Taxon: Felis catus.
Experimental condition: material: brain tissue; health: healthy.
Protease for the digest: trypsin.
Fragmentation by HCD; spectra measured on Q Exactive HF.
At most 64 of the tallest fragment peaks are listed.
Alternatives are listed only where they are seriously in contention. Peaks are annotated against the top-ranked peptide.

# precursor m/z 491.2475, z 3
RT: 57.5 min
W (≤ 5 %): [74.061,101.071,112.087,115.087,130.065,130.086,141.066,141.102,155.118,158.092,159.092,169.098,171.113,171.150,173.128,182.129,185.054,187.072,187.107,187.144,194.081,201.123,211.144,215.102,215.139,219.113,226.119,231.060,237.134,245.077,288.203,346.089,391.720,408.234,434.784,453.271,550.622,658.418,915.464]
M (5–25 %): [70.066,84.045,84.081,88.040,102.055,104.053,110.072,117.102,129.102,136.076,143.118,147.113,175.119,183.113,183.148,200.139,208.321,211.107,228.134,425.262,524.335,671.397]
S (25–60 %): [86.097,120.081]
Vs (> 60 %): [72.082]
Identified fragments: y1 175.119, y2 288.203, y3 425.262, y4 524.335, y5 671.397, y7 915.464, b2 228.134, y1-NH3 158.092, y3-NH3 408.234, y6-H2O++ 391.720, b2-NH3 211.107, a2 200.139, int VD-CO 187.107, int VD 215.102, int DD 231.060, int VH 237.134, int DE 245.077, int DDD 346.089, immonium V 72.082, immonium E-H2O 84.045, immonium L/I 86.097, immonium D 88.040, immonium Q 101.071, immonium E 102.055, immonium H 110.072, immonium R-NH3 112.087, immonium F 120.081
Top hit: VQVDDDEFVHIR
Certainty: 99%
Mods: none; Chemical formula: C64H98N18O22; Calculated mass: 1470.7103 Da; Precursor mass error: +7.0 ppm; Share of listed intensity explained: 60%; Taxon: Felis catus